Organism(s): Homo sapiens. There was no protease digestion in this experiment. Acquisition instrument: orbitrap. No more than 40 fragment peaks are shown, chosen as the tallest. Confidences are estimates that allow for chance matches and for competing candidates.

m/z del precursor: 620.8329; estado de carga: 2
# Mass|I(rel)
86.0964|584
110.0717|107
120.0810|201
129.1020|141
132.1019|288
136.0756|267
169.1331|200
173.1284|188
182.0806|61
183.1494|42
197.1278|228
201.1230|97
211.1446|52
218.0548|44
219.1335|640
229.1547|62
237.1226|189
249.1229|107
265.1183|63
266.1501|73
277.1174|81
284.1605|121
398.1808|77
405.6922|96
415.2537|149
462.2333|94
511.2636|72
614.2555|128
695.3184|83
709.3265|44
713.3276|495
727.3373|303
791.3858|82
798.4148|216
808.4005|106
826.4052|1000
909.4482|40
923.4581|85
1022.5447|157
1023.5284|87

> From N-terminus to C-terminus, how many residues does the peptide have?
Its length is 11 residues.

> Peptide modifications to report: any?
Modifications to report: none.

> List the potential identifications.
IPYHSEVPVSL (secure)

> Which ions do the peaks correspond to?
826.4052 is b7, 219.1335 is y2, 86.0964 is immonium L/I, 713.3276 is internal PYHSEV, 727.3373 is b6, 132.1019 is y1, 136.0756 is immonium Y, 197.1278 is internal VP, 798.4148 is a7, 169.1331 is internal VP-CO, 415.2537 is y4, 614.2555 is internal PYHSE, 284.1605 is internal PVS, 110.0717 is immonium H, 808.4005 is b7-H2O, 201.1230 is y2-H2O, 462.2333 is b8^2, 923.4581 is b8, 398.1808 is internal PYH, 266.1501 is internal PVS-H2O, 511.2636 is b4, 211.1446 is b2, 709.3265 is b6-H2O, 183.1494 is a2

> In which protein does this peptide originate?
Spectrin beta chain, non-erythrocytic 1 (SPTBN1, Q01082), residues 2247 to 2257.

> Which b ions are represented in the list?
b2, b4, b6, b7 and b8.

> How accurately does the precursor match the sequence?
theoretical_mz=620.8322; error=+1.1 ppm.

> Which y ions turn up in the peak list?
y1, y2 and y4.